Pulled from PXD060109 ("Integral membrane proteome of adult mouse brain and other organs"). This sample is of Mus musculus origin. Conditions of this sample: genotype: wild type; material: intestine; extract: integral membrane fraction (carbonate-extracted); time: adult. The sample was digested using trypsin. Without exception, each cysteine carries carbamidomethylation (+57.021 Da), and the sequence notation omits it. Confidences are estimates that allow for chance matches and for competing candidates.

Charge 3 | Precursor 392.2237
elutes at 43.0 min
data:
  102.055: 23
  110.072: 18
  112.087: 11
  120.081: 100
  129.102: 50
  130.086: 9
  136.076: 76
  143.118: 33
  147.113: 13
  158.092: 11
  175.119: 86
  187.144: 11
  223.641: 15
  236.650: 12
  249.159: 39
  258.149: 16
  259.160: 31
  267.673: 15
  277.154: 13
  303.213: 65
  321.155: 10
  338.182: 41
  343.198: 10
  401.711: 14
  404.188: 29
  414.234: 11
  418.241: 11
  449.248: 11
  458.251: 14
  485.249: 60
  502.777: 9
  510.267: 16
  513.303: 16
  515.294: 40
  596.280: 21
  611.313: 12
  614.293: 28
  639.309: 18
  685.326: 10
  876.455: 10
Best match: AVKDVFPDKR
Match confidence: 0.99
Modified residues: none | Molecular formula: C53H87N15O15 | Error: -1.1 ppm | Bonds covered: 8 of 9 | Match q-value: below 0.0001 | Protein match: Sucrase-isomaltase, intestinal (Mgam, A0A571BF69) | Protein positions: 571-580 | Measured neutral mass: 1173.649 Da
What each peak is: 175.119 y1 +R | 303.213 y2 +K | 418.241 y3 +D | 515.294 y4 +P | 258.149 y4++ | 876.455 y7 +DVF | 502.777 y8++ +K | 414.234 b4 | 513.303 b5 +V | 158.092 y1-NH3 | 143.118 a2 | 343.198 internal VKD | 112.087 imm. R-NH3 | 120.081 imm. F